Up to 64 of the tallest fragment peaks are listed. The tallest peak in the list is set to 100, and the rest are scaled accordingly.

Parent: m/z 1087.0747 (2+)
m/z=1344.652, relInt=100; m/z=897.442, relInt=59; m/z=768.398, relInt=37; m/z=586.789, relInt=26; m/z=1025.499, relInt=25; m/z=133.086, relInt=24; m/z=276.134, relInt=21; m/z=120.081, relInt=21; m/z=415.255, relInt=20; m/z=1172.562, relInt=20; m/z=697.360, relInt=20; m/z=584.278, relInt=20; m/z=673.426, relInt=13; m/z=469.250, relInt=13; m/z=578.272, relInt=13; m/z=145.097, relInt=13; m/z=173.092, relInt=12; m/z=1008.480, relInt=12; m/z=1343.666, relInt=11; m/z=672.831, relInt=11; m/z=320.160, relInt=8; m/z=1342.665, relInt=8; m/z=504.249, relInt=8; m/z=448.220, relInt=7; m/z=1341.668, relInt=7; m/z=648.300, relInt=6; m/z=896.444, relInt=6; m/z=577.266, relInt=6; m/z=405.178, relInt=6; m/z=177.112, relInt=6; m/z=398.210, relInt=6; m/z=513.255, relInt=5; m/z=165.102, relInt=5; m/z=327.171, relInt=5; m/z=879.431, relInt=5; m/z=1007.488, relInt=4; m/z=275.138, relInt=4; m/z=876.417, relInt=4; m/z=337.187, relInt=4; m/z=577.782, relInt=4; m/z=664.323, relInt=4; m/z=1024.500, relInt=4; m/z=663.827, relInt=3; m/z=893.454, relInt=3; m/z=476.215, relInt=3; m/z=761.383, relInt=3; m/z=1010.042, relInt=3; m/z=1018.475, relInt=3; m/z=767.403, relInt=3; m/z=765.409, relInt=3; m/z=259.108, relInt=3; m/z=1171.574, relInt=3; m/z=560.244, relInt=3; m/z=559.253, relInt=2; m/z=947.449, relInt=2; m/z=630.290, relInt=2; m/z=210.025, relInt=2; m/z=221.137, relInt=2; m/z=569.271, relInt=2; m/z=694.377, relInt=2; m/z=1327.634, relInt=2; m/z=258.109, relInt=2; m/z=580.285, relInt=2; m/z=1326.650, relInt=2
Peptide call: VK(+8.01)QIESK(+8.01)TAFQEALDAAGDK(+8.01)
Match probability: 0.90
Modifications: a heavy SILAC label on K2, a heavy SILAC label on K7 and a heavy SILAC label on K20
Monoisotopic mass: 2172.1489 Da
Cleavages seen: 10 of 19
From protein: Thioredoxin (TXN, P10599)
Residues: 2-21
Organism: Homo sapiens
Residues the ladder does not order: V1-K7, T8-A9, G18-K20
Fragment matches:
120.081,imm. F
145.097,internal-TA-CO
173.092,internal-TA
258.109,internal-QE
276.134,internal-FQ
320.160,internal-TAF
327.171,y3
398.210,y4
405.178,internal-FQE
448.220,internal-TAFQ
469.250,y5
476.215,internal-AFQE
504.249,y10-H2O 2+
513.255,y10 2+
577.782,y11-H2O 2+
578.272,y11-NH3 2+
584.278,y6
586.789,y11 2+
663.827,y13-H2O 2+
664.323,y13-NH3 2+
672.831,y13 2+
694.377,b12-H2O 2+
697.360,y7
768.398,y8
879.431,y9-H2O
897.442,y9
1007.488,y10-H2O
1008.480,y10-NH3
1025.499,y10
1172.562,y11
1326.650,y13-H2O
1327.634,y13-NH3
1344.652,y13

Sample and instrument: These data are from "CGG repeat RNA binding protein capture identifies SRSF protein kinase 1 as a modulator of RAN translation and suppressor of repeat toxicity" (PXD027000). Organism(s): Homo sapiens. Experimental condition: strain: HEK293T; material: cells; extract: FLAG pull-down of PP7-tagged RNA. Digestion of the proteins employed trypsin. Instrument: Orbitrap Fusion; fragmentation: HCD.